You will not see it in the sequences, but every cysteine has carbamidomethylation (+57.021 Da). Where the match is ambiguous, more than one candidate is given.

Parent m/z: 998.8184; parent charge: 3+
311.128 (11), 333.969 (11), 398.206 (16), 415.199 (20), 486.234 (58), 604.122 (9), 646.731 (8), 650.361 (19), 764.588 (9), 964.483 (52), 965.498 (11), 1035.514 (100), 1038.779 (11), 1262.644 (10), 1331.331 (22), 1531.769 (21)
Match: DIWAIGDCAVAGYAPTAQVAGQEGSFLAR - 0.90
Chemical formula: C132H200N36O42S; Precursor error: -0.3 ppm; Explained intensity: 76%; Bond coverage: 7 of 28; Stretches of unproven order: D1-W3, I5-A14, P15-A17, Q18-V19, G21-E23, G24-R29
Annotated peaks: 398.206 internal PTAQ, 415.199 b3, 486.234 b4, 650.361 y6, 964.483 y9, 1035.514 y10, 1262.644 y12, 1531.769 y15

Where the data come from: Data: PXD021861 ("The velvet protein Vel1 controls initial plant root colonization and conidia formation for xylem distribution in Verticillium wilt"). The sample comes from Verticillium dahliae JR2. Sample details: strain: JR2; material: mycelium; medium: potato dextrose medium; time: 72 h growth; extract: GFP-Trap affinity pull-down. Proteins were cut into peptides with trypsin. Data were collected on Q Exactive HF. Processing: isotope clusters collapsed and converted to charge 1; other peaks left as measured.